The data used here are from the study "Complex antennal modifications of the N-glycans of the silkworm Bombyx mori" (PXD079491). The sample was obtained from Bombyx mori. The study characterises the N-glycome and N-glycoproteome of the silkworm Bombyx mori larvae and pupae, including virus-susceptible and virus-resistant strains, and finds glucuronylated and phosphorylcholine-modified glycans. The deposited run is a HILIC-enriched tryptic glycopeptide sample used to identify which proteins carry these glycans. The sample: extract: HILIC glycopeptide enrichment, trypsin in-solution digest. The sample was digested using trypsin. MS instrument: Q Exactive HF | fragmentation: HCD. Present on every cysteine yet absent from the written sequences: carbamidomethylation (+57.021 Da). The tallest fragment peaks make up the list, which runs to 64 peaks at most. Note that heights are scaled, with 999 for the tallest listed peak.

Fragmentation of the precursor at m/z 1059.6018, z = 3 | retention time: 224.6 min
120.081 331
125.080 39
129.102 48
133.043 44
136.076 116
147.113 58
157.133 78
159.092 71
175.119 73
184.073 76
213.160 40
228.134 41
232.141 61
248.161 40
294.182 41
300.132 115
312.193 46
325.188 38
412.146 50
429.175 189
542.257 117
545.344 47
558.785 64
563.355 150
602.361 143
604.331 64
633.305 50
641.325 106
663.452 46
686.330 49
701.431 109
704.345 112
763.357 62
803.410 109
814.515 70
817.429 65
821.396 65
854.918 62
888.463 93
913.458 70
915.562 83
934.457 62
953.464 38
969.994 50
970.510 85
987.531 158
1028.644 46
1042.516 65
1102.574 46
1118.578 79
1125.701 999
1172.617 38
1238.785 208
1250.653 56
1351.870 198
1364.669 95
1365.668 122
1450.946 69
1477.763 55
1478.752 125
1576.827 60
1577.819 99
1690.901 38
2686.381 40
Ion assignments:
- 175.119: y1 +R
- 232.141: y2 +G
- 545.344: y5 +TVL
- 602.361: y6 +G
- 701.431: y7 +V
- 814.515: y8 +L
- 915.562: y9 +T
- 1028.644: y10 +L
- 1125.701: y11 +P
- 563.355: y11²⁺
- 1238.785: y12 +L
- 1351.870: y13 +I
- 1450.946: y14 +V
- 704.345: b7
- 817.429: b8 +I
- 888.463: b9 +A
- 987.531: b10 +V
- 1118.578: b11 +M
- 686.330: b7-H2O
- 157.133: a2
- 213.160: internal VI
- 294.182: internal PLT-H2O
- 312.193: internal PLT
- 633.305: internal PFGSMI
- 120.081: immonium F
- 133.043: immonium C(cam)
Rank 1: AIPFGSMIAVMSICTFVILPLTLVGTVLGR
Confidence: very strong
Elemental formula: C147H246N34O37S3 | Cleavages seen: 17 of 29 | Organism: Bombyx mori